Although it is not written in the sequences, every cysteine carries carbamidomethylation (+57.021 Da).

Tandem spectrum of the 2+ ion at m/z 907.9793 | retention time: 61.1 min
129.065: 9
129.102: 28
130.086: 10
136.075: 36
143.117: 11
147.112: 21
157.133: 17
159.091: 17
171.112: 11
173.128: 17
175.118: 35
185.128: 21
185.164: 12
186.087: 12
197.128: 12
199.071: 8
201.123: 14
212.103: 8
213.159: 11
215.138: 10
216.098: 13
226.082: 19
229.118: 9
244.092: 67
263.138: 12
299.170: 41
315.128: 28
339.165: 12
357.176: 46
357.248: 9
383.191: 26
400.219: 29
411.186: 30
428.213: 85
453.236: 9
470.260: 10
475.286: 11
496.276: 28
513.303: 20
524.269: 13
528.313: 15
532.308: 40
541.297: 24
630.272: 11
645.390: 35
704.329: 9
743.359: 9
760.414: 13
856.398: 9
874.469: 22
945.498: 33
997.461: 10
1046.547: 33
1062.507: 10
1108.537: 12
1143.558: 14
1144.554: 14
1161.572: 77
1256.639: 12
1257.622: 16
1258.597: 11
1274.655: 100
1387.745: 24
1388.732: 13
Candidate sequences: {"LANEIIDTANDIGNTIK": "secure, 99%"}
Chemical formula: C77H131N21O29
Precursor error: +1.0 ppm
Explained intensity: 75%
Bonds covered: 13 of 16
Protein match: Small ribosomal subunit protein uS7c (rps7, A0T0K5)
Location: 120-136
Peak identities: 147.112: y1; 475.286: y4; 532.308: y5; 645.390: y6; 760.414: y7; 874.469: y8; 945.498: y9; 1046.547: y10; 1161.572: y11; 1274.655: y12; 1387.745: y13; 185.128: b2; 299.170: b3; 428.213: b4; 541.297: b5; 129.102: y1-18; 130.086: y1-17; 1143.558: y11-18; 1144.554: y11-17; 1256.639: y12-18; 1257.622: y12-17; 411.186: b4-17; 524.269: b5-17; 157.133: a2; 400.219: a4; 513.303: a5; 143.117: internal IG-28; 171.112: internal IG; 186.087: internal AN; 197.128: internal TI-18; 201.123: internal ID-28; 215.138: internal TI; 216.098: internal NT; 226.082: internal NE-18; 229.118: internal ID; 244.092: internal NE; 315.128: internal ANE; 339.165: internal NEI-18; 357.176: internal NEI; 470.260: internal NEII

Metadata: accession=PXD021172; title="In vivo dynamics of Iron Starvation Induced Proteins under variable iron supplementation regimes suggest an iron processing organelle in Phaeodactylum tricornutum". Sample source (organism): Phaeodactylum tricornutum. Sample conditions: material: cells. The peptides result from digestion with trypsin. The peptides were measured on Q Exactive Plus.